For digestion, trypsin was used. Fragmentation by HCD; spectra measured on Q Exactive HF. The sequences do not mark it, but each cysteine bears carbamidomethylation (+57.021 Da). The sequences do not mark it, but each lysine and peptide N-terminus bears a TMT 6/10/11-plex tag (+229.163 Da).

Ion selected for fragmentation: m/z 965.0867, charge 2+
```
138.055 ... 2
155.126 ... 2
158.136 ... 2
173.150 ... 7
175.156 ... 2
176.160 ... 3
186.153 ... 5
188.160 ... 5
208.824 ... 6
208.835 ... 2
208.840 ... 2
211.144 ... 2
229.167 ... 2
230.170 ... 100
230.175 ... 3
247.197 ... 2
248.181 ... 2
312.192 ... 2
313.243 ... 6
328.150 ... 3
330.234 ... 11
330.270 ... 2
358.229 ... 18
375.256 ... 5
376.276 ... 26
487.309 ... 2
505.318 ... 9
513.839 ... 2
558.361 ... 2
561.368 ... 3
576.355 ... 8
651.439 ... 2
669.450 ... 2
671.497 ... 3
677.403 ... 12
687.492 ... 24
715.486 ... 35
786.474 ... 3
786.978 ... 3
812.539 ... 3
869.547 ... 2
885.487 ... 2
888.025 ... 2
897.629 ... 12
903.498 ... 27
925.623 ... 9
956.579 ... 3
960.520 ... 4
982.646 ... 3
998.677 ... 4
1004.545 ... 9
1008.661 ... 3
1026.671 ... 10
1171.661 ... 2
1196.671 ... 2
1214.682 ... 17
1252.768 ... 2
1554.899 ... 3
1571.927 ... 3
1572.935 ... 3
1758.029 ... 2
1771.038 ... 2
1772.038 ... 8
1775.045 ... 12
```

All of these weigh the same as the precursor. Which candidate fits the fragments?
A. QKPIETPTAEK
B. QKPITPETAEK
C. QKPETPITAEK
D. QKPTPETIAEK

Which one? B, QKPITPETAEK. A count of matched b and y ions gives 13 for A, 16 for B, 11 for C and 10 for D.

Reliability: confident, 99%
Fragment matches:
y1+ 376.276
y2+ 505.318
y3+ 576.355
y4+ 677.403
y6+ 903.498
y7+ 1004.545
y9+ 1214.682
y10+ 1571.927
y10++ 786.474
b1+ 358.229
b2+ 715.486
b3+ 812.539
b4+ 925.623
b5+ 1026.671
b5++ 513.839
b7+ 1252.768
y2-H2O+ 487.309
y6-H2O+ 885.487
y9-H2O+ 1196.671
b5-H2O+ 1008.661
a1+ 330.234
a2+ 687.492
a4+ 897.629
a5+ 998.677
parent-NH3++ 956.579
internal-PI 211.144
internal-PIT 312.192
internal-TPE 328.150
internal-KPIT 669.450
cleaved tag 230.170
y10++ isotope 786.978
y10+ isotope 1572.935